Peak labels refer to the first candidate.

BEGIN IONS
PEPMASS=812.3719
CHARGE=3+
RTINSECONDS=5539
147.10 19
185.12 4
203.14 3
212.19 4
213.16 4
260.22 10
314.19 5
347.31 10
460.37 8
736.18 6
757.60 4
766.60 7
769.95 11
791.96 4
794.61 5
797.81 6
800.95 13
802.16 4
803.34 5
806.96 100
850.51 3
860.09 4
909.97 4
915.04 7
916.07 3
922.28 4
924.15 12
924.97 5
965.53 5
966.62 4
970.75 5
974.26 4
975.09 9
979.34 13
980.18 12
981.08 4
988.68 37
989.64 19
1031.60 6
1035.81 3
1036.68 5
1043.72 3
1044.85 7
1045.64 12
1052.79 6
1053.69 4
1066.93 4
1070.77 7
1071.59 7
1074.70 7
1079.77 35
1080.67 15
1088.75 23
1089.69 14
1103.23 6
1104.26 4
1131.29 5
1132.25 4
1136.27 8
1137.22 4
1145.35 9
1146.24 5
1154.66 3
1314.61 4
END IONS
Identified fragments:
y1 147.10
y2 260.22
y3 347.31
y4 460.37
y9 1071.59
y19²⁺ 1052.79
y20²⁺ 1103.23
b14²⁺ 766.60
b17²⁺ 924.15
b18²⁺ 988.68
b20²⁺ 1088.75
b21²⁺ 1145.35
b2-H2O 213.16
b3-H2O 314.19
b16-H2O²⁺ 850.51
b17-H2O²⁺ 915.04
b20-H2O²⁺ 1079.77
a2 203.14
y18²⁺ or b18-H2O²⁺ 979.34
Putative IDs:
#1 ETTFNSLLC[Carbamidomethyl]PSGGEVSEELSLK with a potassium ion in place of a proton (+37.956 Da); the site is not settled (40%)

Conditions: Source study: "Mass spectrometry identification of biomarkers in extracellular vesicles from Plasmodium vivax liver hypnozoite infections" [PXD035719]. Plasma EVs isolated by size-exclusion chromatography, digested with PreOmics kit, analysed on EASY-nLC 1200 with Orbitrap Fusion Lumos, DDA, 90 min gradient. Recorded for this sample: material: plasma extracellular vesicles. enzyme=trypsin. How were the spectra acquired? On Orbitrap Fusion Lumos, using HCD. Expect fragment mass errors of up to 0.5 m/z.